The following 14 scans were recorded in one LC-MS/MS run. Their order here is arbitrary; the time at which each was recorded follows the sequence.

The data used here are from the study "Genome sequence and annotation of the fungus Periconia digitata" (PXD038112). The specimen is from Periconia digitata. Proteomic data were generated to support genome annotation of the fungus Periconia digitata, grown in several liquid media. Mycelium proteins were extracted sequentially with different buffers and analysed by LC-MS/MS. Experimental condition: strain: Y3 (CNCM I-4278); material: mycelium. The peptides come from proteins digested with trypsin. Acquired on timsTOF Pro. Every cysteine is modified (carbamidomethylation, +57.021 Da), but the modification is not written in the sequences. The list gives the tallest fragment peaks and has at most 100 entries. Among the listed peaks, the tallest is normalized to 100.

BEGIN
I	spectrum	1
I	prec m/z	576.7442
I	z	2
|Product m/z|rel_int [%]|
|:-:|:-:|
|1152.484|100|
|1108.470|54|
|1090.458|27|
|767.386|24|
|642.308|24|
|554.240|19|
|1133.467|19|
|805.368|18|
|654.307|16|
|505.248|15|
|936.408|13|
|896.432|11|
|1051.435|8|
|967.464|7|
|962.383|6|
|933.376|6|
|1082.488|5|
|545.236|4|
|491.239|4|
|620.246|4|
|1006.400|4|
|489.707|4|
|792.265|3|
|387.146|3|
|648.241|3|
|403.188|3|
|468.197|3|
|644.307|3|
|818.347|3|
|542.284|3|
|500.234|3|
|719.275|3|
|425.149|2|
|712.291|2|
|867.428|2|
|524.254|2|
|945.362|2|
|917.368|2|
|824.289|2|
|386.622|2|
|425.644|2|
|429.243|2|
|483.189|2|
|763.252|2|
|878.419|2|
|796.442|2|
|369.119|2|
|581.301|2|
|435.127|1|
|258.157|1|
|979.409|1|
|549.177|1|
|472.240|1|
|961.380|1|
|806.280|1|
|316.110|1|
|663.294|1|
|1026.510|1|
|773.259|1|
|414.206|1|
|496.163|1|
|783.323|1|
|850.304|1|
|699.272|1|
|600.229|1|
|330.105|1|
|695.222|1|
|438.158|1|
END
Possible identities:
- TDMYHAVCR [very strong]
Fragment assignments: b3-H2O 330.105; y6++ 403.188; y4 505.248; a5 620.246; y5 642.308; b5 648.241; b6 719.275; y6 805.368; b7 818.347; y7 936.408; y8 1051.435; precursor 1152.484
Likely also present: ADAELYSEQK (2+, m/z 577.27): b4 387.146; y4 491.239; b5 500.234; y5 654.307; b6 663.294; y6 767.386; y7 896.432; y8 967.464; y9 1082.488
Recorded at 11.7 min

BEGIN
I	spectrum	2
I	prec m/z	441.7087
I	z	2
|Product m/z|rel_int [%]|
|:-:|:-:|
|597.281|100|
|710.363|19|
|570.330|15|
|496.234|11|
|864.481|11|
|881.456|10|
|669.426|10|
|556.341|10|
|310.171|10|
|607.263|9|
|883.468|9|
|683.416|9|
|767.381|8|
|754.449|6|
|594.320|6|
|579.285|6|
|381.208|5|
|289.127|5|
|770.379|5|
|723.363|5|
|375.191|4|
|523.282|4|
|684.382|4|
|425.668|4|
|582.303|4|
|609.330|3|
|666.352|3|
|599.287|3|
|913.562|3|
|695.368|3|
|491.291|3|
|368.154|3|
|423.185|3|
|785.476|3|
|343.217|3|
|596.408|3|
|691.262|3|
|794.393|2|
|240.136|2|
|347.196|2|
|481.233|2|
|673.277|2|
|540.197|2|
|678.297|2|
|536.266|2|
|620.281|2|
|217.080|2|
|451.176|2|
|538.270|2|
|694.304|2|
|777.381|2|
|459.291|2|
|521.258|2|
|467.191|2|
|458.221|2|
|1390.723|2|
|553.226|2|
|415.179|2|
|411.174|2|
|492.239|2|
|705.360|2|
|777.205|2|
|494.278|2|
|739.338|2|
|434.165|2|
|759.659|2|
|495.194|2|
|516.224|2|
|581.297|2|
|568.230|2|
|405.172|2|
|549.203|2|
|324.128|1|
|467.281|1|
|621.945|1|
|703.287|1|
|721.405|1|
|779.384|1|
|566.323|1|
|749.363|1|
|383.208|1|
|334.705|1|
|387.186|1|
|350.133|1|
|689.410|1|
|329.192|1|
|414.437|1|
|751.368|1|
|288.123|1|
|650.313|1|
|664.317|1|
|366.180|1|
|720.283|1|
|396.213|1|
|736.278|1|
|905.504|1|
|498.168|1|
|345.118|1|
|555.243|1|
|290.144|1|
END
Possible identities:
- DGLTDAYK [very strong]
Fragment assignments: y2 310.171; internal DAY 350.133; y7-H2O++ 375.191; y3 381.208; b4 387.186; internal TDAY 451.176; y4 496.234; y5 597.281; y6 710.363; y7 767.381
Recorded at 15.7 min

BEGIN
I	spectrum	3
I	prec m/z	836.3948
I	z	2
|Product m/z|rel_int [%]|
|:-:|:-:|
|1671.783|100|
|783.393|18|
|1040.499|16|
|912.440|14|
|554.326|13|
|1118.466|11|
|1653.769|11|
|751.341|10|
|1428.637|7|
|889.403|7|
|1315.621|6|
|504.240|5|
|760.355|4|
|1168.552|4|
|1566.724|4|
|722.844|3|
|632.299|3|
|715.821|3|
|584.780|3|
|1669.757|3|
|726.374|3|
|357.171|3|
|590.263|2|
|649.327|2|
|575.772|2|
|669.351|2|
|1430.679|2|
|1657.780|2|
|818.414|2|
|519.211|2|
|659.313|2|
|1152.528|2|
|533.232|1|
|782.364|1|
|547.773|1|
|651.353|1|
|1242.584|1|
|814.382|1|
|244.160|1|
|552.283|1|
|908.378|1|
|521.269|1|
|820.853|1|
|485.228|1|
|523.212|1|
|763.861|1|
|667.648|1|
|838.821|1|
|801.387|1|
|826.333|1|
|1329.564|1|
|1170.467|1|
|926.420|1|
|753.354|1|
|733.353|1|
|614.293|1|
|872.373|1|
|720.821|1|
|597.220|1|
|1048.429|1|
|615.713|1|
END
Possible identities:
- AVADFQQEGGDPNVPK [very strong]
Fragment assignments: y2 244.160; b4 357.171; b5 504.240; internal FQQE 533.232; y5 554.326; y11-H2O++ 575.772; y11++ 584.780; b6-H2O 614.293; b6 632.299; y6-H2O 651.353; y6 669.351; y13++ 715.821; y7 726.374; y14++ 751.341; b7 760.355; y8 783.393; b8-NH3 872.373; b8 889.403; y9 912.440; y10 1040.499; b11 1118.466; y11 1168.552; y12 1315.621; b13 1329.564; b14 1428.637; precursor 1671.783
Recorded at 19.8 min

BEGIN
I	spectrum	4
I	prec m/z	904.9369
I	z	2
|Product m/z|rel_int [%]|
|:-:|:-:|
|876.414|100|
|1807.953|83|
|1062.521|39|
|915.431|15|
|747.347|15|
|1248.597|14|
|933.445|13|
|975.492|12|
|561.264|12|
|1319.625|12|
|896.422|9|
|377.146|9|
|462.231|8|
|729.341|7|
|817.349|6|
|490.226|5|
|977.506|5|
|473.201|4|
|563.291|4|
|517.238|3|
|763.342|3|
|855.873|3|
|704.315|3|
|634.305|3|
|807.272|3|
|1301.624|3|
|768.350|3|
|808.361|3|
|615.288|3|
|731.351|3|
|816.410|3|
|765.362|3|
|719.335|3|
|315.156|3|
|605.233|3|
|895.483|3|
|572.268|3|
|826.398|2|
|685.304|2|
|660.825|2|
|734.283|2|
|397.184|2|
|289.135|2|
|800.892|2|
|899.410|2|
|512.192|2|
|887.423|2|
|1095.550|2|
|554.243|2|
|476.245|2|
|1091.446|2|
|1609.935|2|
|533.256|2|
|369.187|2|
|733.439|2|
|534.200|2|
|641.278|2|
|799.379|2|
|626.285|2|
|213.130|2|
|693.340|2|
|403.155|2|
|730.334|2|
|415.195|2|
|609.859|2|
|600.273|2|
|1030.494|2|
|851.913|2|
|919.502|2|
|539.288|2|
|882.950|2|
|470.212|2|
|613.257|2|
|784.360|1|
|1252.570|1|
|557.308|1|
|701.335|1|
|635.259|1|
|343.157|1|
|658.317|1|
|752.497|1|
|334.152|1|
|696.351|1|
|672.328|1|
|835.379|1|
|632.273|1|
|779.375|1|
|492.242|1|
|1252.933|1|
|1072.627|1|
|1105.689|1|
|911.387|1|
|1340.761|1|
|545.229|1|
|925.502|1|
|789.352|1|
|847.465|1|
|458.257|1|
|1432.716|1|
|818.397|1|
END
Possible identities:
- FNDIAWSVPSEQYPR [strong]
Fragment assignments: internal NDI 343.157; b3 377.146; a4 462.231; b4-NH3 473.201; b4 490.226; b5 561.264; y4 563.291; b6-H2O 729.341; b6 747.347; y13-H2O++ 765.362; y6 779.375; b7-NH3 817.349; y7 876.414; precursor-NH3++ 896.422; b8-H2O 915.431; b8 933.445; y8 975.492; b9 1030.494; y9 1062.521; y10 1248.597; y11-H2O 1301.624; y11 1319.625; y12 1432.716
Recorded at 32.1 min

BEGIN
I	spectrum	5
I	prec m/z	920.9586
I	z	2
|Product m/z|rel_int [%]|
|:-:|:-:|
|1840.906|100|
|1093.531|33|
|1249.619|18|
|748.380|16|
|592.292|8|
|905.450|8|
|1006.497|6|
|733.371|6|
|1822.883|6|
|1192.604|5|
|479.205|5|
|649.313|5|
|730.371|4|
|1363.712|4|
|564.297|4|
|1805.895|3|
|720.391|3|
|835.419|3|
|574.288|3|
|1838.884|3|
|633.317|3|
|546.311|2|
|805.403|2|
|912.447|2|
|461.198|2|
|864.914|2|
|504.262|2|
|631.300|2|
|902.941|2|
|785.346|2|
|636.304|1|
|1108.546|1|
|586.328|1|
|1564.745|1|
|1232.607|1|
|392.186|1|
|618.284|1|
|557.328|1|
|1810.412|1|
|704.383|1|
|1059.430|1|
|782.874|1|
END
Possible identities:
- LYDSLGVSTTATQDEIK [very strong]
Fragment assignments: b3 392.186; b4-H2O 461.198; b4 479.205; y4 504.262; a5 564.297; b5-H2O 574.288; b5 592.292; b6-H2O 631.300; b6 649.313; a7 720.391; b7-H2O 730.371; y6 733.371; b7 748.380; y15++ 782.874; b8 835.419; y8 905.450; precursor-NH3++ 912.447; y9 1006.497; y10 1093.531; b11 1108.546; y11 1192.604; y12-NH3 1232.607; y12 1249.619; y15 1564.745; precursor 1840.906
Recorded at 28.3 min

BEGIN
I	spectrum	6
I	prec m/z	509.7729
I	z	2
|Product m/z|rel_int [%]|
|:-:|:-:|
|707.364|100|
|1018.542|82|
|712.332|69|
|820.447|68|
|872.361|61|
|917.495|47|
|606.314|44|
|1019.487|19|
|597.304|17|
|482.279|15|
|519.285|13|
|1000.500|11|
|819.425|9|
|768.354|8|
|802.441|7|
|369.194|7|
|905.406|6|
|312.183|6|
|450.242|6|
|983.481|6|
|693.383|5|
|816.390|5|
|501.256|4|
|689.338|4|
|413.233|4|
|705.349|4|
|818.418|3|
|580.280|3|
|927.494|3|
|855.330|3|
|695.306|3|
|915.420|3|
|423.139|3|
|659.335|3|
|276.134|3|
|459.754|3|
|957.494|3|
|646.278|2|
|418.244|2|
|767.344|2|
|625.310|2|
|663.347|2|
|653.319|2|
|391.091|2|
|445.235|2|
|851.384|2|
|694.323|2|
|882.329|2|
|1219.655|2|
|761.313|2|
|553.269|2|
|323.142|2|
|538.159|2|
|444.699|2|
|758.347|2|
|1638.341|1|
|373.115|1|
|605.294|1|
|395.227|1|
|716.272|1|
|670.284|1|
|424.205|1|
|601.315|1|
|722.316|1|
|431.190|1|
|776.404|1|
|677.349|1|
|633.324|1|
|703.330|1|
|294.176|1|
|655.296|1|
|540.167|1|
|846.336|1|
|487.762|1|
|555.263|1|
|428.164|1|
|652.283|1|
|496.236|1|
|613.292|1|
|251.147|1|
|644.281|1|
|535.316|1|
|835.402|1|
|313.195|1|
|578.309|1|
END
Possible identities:
- TPLTSTAATR [very strong]
Fragment assignments: b3-H2O 294.176; b4-H2O 395.227; b4 413.233; y4 418.244; y9-H2O++ 450.242; precursor-NH3++ 501.256; y5 519.285; b6 601.315; y6 606.314; y7 707.364; y8-H2O 802.441; y8 820.447; y9 917.495; precursor 1018.542
Likely also present: FCDDLGHR (2+, m/z 510.22): y3 369.194; y4 482.279; b4 538.159; y5 597.304; y6 712.332; y7 872.361
Recorded at 10.4 min

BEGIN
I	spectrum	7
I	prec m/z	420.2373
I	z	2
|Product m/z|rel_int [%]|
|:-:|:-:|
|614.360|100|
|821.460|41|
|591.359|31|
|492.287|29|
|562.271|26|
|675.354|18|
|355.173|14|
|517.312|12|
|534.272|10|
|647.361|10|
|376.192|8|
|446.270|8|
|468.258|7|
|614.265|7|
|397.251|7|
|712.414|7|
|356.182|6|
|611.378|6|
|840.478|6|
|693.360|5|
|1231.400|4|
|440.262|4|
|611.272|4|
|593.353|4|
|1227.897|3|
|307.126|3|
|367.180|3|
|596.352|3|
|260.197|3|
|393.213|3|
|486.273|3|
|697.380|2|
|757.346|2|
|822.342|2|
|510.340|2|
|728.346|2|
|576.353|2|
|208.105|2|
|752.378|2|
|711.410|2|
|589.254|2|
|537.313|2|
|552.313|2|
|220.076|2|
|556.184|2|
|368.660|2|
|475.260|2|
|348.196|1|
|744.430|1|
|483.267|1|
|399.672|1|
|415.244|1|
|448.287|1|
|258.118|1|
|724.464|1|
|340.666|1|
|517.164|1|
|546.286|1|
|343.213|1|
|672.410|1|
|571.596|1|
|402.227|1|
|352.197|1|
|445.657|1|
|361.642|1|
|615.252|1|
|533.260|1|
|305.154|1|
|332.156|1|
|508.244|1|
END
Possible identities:
- QPPAWLK [very strong]
Fragment assignments: b2-H2O 208.105; y2 260.197; b3-H2O 305.154; internal PAW 355.173; b4-H2O 376.192; y3 446.270; internal PAWL 468.258; y4 517.312; b5-H2O 562.271; y5 614.360; b6-H2O 675.354; b6 693.360; y6 711.410
Recorded at 18.5 min

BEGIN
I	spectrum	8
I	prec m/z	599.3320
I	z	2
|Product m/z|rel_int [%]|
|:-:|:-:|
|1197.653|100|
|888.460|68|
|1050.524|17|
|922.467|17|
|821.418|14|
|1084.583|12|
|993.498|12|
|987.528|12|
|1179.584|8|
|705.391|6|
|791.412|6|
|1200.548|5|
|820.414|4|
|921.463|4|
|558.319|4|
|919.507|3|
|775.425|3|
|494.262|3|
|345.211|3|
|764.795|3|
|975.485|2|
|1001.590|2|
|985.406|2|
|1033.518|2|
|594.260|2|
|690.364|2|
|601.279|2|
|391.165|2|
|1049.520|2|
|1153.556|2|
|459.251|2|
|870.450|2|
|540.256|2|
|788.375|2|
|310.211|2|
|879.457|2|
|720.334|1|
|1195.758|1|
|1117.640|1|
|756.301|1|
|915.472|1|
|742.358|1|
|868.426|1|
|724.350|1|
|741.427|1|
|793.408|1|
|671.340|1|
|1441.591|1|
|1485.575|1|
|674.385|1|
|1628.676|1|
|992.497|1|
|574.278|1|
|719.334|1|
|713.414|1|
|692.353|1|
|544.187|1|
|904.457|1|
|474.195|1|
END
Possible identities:
- LPVPTLEETAK [very strong]
Fragment assignments: b3 310.211; y6 690.364; y7 791.412; y8-H2O 870.450; y8 888.460; y9 987.528; y10 1084.583
Likely also present: FGATDFVNPTK (2+, m/z 598.79): y3 345.211; y4 459.251; y5 558.319; y6 705.391; y7 820.414; y8 921.463; y9 992.497; y10 1049.520
Recorded at 27.0 min

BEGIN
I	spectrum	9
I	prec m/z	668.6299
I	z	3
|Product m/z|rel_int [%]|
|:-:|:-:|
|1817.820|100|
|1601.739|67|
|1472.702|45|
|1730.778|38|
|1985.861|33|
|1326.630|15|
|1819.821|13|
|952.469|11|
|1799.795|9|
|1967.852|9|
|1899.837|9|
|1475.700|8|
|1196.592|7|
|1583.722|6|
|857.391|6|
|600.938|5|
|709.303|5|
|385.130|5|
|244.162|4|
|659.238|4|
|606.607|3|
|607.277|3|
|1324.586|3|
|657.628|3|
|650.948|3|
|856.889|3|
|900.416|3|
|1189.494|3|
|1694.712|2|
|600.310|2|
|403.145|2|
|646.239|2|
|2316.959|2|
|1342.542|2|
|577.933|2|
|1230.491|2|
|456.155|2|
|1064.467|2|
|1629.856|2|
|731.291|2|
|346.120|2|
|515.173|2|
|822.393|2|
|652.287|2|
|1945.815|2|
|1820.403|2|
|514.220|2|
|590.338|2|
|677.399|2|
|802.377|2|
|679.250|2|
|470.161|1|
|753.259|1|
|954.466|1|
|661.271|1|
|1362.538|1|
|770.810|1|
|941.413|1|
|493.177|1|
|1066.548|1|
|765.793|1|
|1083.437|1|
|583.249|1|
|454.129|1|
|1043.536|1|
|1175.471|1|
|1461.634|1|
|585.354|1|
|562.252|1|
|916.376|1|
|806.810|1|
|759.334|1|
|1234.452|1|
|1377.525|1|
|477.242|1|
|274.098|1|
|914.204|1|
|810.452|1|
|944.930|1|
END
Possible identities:
- DASEEFEMLHDDEVIPK [very strong]
Fragment assignments: y2 244.162; b3 274.098; internal SEE 346.120; b4-H2O 385.130; b4 403.145; y5 585.354; y15+++ 606.607; b6 679.250; b13-H2O++ 765.793; y14-H2O++ 856.889; y14-NH3++ 857.391; y15-H2O++ 900.416; y16++ 944.930; y8 952.469; b10 1189.494; y10 1196.592; y12 1472.702; y13-H2O 1583.722; y13 1601.739; y14 1730.778; y15-H2O 1799.795; y15 1817.820
Recorded at 32.7 min

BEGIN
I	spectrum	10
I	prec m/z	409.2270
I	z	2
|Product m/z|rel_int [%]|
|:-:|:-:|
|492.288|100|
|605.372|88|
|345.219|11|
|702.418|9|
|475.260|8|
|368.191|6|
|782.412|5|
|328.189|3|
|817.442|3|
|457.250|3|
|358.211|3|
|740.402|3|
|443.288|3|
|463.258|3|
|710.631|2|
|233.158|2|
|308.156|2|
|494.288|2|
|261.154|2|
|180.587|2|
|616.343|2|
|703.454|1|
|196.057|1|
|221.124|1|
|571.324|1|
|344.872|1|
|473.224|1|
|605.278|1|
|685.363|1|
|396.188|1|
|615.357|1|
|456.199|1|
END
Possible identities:
- DPLFLGR [very strong]
Fragment assignments: b3-H2O 308.156; y3 345.219; internal PLF 358.211; y4-NH3 475.260; y4 492.288; y5 605.372; y6 702.418
Recorded at 28.4 min

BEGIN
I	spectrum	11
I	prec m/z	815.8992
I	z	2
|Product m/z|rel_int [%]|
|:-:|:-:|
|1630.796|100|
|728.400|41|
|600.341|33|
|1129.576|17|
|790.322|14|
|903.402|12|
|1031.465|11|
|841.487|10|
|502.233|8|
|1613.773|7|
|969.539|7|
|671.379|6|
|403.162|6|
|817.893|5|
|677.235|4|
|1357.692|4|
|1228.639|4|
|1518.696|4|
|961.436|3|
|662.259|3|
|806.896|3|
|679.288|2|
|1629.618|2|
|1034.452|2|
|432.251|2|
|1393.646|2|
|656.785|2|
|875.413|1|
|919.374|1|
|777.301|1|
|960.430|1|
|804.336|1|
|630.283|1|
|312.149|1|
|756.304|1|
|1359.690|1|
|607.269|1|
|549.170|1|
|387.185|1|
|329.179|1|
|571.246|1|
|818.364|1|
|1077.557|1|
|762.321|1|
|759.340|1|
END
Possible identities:
- ICEVCQIGAPASGLR [very strong]
Fragment assignments: internal ASGL 329.179; b3 403.162; y4 432.251; b4 502.233; y6 600.341; b5 662.259; y7 671.379; y8 728.400; a6 762.321; b6 790.322; precursor-H2O++ 806.896; y9 841.487; b7 903.402; b8 960.430; y10 969.539; b9 1031.465; y11 1129.576; y12 1228.639; y13 1357.692; precursor 1630.796
Recorded at 25.2 min

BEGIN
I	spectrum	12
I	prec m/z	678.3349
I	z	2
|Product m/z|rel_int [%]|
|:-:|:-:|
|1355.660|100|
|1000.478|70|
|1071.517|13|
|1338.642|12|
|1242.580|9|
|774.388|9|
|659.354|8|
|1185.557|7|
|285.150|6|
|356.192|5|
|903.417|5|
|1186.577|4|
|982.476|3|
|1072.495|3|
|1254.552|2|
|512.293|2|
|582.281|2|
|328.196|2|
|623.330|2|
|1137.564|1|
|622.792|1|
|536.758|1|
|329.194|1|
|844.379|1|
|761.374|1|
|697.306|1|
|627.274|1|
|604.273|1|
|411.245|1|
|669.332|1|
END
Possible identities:
- IGNAPEDFTVHR [very strong]
Fragment assignments: b3 285.150; a4 328.196; b4 356.192; y3 411.245; y4 512.293; b6 582.281; y5 659.354; precursor-H2O++ 669.332; b7 697.306; y6 774.388; b8 844.379; y7 903.417; y8-H2O 982.476; y8 1000.478; y9 1071.517; y10 1185.557; y11 1242.580; precursor 1355.660
Recorded at 16.4 min

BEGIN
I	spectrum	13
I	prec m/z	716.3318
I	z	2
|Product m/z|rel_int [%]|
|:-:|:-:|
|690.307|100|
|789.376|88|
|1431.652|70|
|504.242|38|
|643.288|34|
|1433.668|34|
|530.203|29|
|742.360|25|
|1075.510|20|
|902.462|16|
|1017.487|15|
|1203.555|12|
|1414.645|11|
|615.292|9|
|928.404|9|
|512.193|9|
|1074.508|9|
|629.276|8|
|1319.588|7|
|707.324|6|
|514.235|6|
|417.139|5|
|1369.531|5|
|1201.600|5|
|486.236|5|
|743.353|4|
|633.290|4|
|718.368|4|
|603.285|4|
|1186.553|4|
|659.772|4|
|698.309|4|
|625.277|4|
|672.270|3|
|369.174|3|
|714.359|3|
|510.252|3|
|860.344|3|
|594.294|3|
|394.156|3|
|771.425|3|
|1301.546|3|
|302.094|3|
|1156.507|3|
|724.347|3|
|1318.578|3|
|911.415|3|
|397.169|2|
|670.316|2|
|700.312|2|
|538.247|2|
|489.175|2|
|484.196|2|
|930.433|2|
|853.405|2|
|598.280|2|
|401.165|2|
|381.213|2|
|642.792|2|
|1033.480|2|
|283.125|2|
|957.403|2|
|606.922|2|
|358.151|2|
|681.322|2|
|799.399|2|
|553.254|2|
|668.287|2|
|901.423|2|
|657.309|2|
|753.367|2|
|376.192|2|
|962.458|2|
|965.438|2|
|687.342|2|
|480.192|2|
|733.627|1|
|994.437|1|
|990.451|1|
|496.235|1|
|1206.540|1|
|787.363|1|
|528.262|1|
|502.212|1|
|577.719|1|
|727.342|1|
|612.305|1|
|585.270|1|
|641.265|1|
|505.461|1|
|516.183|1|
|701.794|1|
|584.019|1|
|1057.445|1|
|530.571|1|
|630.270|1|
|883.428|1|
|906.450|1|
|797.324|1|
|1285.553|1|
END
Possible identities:
- LDEGDIVGEPMEK [very strong]
Fragment assignments: internal DEG 302.094; b4-H2O 397.169; y4-H2O 486.236; a5 502.212; y4 504.242; b5-H2O 512.193; b5 530.203; a6 615.292; b6-H2O 625.277; y5 633.290; b6 643.288; y6 690.307; precursor-H2O++ 707.324; a7 714.359; b7-H2O 724.347; b7 742.360; y7 789.376; y8 902.462; b9 928.404; y9 1017.487; y10 1074.508; b11 1156.507; y11 1203.555; b12 1285.553; y12-NH3 1301.546; y12 1318.578; precursor 1431.652
Recorded at 26.2 min

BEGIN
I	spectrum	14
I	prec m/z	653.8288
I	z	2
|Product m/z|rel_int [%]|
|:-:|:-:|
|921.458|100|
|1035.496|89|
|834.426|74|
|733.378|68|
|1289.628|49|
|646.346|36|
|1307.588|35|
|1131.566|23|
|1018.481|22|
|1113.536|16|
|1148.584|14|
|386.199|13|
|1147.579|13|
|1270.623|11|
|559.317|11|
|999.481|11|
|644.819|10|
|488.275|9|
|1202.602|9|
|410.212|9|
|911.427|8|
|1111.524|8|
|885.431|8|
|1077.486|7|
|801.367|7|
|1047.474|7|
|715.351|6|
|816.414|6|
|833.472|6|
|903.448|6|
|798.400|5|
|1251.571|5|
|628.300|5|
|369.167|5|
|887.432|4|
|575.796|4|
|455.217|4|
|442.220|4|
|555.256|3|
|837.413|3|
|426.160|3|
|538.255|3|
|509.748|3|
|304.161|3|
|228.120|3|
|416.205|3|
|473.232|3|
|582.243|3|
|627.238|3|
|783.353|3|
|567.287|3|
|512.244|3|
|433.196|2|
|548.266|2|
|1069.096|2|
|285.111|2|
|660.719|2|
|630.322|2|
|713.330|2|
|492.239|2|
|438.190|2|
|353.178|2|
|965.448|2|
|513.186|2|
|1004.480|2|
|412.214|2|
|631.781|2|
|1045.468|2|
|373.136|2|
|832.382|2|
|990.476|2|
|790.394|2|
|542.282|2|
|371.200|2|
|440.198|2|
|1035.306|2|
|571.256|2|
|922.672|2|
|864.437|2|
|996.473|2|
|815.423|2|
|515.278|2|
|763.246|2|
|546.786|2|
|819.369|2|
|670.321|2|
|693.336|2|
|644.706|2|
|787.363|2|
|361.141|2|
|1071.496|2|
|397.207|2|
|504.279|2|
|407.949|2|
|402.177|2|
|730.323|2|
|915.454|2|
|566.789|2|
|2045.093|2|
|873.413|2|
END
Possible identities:
- SALNSTSSAALER [very strong]
Fragment assignments: y2 304.161; b4 386.199; b5-H2O 455.217; b5 473.232; y4 488.275; y10-NH3++ 509.748; y5-NH3 542.282; y5 559.317; precursor-H2O++ 644.819; y6 646.346; b8-H2O 730.323; y7 733.378; b9-H2O 801.367; y8-H2O 816.414; b9 819.369; y8 834.426; y9-H2O 903.448; y9 921.458; y10-NH3 1018.481; y10 1035.496; y11-NH3 1131.566; y11 1148.584; y12-NH3 1202.602
Recorded at 14.0 min